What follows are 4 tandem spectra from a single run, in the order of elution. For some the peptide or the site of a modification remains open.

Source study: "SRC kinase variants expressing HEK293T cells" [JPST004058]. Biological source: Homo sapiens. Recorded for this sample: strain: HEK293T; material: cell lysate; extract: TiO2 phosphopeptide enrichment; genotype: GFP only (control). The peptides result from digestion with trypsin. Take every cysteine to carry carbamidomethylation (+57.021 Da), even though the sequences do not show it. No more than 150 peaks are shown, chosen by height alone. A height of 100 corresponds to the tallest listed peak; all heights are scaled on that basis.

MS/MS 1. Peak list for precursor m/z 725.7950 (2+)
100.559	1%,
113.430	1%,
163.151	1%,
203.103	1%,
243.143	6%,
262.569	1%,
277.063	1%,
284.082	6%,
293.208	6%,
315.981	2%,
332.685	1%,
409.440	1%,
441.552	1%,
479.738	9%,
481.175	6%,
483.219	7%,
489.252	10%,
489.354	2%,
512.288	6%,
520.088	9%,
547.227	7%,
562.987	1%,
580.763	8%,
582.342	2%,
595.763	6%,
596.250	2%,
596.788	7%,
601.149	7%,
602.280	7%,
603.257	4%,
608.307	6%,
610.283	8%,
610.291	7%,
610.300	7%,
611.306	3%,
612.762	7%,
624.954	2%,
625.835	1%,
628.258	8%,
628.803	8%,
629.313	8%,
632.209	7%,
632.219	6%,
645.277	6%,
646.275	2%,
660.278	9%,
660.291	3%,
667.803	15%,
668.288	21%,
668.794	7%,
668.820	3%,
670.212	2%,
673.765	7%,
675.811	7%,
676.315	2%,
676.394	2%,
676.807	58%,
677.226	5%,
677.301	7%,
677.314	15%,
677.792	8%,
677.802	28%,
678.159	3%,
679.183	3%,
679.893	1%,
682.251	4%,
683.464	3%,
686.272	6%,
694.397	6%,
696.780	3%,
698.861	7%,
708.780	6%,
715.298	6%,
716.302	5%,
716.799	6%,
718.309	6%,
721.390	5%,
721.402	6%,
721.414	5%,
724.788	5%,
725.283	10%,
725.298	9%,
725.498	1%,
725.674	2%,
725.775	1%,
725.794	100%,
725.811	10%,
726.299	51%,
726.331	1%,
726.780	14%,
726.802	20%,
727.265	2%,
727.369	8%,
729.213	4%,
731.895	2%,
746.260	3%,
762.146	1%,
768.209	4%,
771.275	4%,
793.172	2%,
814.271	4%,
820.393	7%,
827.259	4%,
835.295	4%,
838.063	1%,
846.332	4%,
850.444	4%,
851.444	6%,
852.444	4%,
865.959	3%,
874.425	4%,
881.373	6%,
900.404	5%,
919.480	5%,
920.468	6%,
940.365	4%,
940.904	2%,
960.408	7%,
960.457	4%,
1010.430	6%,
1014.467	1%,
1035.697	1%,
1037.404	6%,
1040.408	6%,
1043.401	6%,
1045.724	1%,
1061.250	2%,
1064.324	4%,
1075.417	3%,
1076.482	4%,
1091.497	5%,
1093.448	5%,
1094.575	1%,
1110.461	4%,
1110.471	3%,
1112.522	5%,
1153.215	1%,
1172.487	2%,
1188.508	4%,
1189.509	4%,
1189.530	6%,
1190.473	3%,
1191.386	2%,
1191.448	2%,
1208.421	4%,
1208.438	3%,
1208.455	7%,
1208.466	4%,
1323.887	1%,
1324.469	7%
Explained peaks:
* 601.149 = y5
* 1208.455 = y11
* 243.143 = b2
* 608.307 = b6
* 721.402 = b7
* 850.444 = b8
* 1188.508 = b11
* 632.219 = y6-H3PO4
* 1110.471 = y11-H3PO4
* 919.480 = b9-H3PO4
* 610.291 = b12-H3PO4²⁺
* 676.807 = prec-H3PO4²⁺
* 716.799 = prec-H2O²⁺
* 725.794 = prec²⁺
* 677.314 = prec-H3PO4²⁺+i
* 726.299 = prec²⁺+i
* 726.802 = prec²⁺+2i
* 1189.509 = b11+i
Proposed sequence: NKPGPNIES[+79.9663]GNED
Match confidence: favoured, 80%

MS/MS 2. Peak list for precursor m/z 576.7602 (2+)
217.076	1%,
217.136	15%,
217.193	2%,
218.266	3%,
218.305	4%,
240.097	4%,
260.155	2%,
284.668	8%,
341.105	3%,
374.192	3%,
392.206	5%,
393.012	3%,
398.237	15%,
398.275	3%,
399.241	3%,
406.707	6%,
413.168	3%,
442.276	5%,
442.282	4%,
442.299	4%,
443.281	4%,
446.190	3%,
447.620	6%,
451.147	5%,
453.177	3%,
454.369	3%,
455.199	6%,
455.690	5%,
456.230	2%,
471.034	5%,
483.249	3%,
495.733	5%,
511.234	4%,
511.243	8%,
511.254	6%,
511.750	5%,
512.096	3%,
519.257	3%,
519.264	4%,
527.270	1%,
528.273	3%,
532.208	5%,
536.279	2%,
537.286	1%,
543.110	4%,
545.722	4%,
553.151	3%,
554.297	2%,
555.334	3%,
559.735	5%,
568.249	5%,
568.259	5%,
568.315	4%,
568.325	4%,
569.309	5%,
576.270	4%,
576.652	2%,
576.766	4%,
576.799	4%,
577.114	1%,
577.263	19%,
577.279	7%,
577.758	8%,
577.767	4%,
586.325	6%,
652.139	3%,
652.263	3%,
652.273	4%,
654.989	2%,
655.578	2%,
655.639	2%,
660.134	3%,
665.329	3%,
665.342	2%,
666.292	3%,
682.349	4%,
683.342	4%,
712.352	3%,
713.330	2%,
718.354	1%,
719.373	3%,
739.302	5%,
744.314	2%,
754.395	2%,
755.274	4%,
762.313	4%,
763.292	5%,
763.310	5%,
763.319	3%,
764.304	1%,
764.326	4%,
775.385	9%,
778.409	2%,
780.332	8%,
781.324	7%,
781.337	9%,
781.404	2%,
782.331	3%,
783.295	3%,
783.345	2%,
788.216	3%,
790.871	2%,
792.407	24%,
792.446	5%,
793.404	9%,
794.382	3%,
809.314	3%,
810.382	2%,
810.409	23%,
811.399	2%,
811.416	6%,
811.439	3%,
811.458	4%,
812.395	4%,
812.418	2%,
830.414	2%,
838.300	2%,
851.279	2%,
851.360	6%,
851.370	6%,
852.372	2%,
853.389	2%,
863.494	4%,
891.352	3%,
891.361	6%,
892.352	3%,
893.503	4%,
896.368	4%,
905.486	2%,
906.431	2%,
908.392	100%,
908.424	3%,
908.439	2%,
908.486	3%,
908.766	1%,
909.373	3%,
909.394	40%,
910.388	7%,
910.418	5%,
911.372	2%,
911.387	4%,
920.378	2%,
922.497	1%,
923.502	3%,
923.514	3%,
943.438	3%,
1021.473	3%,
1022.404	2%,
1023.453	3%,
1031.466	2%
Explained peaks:
* 398.237 = y4
* 652.273 = y6
* 780.332 = y7
* 851.370 = y8
* 908.392 = y9
* 1021.473 = y10
* 511.243 = y10²⁺
* 755.274 = b7
* 554.297 = y6-H3PO4
* 682.349 = y7-H3PO4
* 762.313 = y7-H2O
* 763.310 = y7-NH3
* 810.409 = y9-H3PO4
* 891.361 = y9-NH3
* 446.190 = y9-NH3²⁺
* 923.502 = y10-H3PO4
* 891.352 = b9-H2O
* 908.424 = b10-H3PO4
* 217.136 = a2
* 568.249 = prec-NH3²⁺
* 576.766 = prec²⁺
* 399.241 = y4+i
* 763.319 = y7-H2O+i
* 811.416 = y9-H3PO4+i
* 852.372 = y8+i
* 892.352 = b9-H2O+i
Proposed sequence: MIGAQSS[+79.9663]PGPK
Match confidence: favoured, 75%
Close rivals: MIGAQS[+79.9663]SPGPK (outside chance, 25%)
Localization is not certain.
Organism: Homo sapiens

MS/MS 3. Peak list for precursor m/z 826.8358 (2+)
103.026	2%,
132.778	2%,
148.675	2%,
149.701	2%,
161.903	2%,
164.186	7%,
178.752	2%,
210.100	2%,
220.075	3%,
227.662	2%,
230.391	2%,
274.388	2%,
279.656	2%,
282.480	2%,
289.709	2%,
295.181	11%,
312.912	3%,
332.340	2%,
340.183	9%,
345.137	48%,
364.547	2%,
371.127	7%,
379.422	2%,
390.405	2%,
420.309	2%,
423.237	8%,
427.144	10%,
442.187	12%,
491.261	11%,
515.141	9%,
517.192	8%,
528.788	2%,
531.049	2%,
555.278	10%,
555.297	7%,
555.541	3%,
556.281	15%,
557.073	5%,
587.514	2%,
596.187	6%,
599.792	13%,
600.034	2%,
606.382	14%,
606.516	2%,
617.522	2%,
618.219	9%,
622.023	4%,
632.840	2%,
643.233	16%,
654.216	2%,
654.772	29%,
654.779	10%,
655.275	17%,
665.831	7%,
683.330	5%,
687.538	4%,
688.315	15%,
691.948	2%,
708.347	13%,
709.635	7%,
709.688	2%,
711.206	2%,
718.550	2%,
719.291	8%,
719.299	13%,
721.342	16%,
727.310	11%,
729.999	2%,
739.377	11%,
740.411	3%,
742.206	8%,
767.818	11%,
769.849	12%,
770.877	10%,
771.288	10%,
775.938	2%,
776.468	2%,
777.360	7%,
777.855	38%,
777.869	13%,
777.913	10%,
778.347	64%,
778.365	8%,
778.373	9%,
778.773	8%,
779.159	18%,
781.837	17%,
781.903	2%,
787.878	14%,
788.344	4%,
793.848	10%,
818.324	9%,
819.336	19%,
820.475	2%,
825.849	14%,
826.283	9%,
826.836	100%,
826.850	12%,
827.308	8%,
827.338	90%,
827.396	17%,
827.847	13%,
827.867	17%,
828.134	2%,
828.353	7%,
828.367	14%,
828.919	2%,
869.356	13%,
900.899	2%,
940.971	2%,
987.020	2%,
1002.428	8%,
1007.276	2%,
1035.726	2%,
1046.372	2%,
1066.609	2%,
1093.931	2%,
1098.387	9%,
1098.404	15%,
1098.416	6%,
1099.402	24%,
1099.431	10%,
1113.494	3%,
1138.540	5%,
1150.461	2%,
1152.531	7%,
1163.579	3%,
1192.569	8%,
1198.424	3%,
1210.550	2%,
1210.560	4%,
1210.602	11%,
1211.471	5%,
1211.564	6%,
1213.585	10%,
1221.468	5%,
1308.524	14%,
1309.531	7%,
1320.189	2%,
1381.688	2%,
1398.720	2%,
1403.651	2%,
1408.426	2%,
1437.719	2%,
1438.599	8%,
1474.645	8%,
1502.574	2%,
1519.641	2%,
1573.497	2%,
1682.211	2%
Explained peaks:
* 515.141 = y4
* 643.233 = y5
* 771.288 = y6
* 1098.404 = y9
* 1211.471 = y10
* 1308.524 = y11
* 654.772 = y11²⁺
* 719.291 = y12²⁺
* 345.137 = b3
* 442.187 = b4
* 555.278 = b5
* 1138.540 = b10
* 1519.641 = b13
* 788.344 = y7-H3PO4
* 1113.494 = y10-H3PO4
* 1210.560 = y11-H3PO4
* 1502.574 = b13-NH3
* 777.855 = prec-H3PO4²⁺
* 818.324 = prec-NH3²⁺
* 826.836 = prec²⁺
* 655.275 = y11²⁺+i
* 827.338 = prec²⁺+i
* 1309.531 = y11+i
Proposed sequence: SQEPIPDDQKVS[+79.9663]DD
Match confidence: secure, 99%
Modified residues: phosphorylation on S12
Share of listed intensity explained: 35%
Organism: Homo sapiens
Termini: one end was not made by the enzyme

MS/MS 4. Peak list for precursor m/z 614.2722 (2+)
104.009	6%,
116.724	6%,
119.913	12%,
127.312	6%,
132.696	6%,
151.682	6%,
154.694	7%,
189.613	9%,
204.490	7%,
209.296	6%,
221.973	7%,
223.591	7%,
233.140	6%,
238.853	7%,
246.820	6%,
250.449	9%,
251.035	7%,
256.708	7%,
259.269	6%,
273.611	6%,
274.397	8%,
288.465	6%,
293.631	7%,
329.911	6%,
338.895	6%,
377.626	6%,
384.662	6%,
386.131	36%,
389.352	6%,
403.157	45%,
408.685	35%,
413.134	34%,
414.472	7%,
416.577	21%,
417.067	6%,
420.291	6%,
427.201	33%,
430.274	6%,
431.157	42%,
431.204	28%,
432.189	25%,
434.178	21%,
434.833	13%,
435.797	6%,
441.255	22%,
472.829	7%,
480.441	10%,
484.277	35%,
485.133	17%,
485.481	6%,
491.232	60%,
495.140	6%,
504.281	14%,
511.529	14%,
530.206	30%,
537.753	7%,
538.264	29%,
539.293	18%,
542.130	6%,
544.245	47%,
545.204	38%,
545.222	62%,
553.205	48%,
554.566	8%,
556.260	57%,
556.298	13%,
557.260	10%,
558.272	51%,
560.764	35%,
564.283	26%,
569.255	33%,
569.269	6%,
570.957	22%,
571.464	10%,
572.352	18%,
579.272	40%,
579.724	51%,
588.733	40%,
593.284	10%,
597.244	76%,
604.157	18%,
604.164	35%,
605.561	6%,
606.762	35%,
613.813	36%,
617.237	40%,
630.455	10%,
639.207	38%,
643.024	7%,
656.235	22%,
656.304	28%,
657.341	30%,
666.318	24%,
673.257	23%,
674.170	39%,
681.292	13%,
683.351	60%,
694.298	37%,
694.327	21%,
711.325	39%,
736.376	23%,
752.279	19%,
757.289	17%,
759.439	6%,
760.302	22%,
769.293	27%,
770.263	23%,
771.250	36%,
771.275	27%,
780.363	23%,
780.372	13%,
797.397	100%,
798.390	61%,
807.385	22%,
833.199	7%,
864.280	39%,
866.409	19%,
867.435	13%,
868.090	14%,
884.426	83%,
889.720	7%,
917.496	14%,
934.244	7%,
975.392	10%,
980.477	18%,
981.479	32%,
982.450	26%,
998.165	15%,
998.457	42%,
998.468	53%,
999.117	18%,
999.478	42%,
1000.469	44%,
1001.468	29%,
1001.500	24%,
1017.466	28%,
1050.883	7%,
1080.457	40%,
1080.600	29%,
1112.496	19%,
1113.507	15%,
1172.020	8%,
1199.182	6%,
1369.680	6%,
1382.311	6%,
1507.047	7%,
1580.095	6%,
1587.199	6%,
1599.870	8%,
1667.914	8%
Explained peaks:
* 441.255 = y3
* 683.351 = y5
* 797.397 = y6
* 884.426 = y7
* 998.468 = y8
* 431.157 = b4
* 545.204 = b5
* 673.257 = b6
* 538.264 = y4-NH3
* 666.318 = y5-NH3
* 780.363 = y6-NH3
* 866.409 = y7-H2O
* 980.477 = y8-H2O
* 491.232 = y8-NH3²⁺
* 413.134 = b4-H2O
* 656.235 = b6-NH3
* 769.293 = b7-H2O
* 770.263 = b7-NH3
* 403.157 = a4
* 999.478 = y8+i
Proposed sequence: NN[+0.9840]NSNQNFFK
Match confidence: favoured, 65%
Close rivals: N[+0.9840]NNSNQNFFK (outside chance, 30%)
Localization is not certain.
Organism: Homo sapiens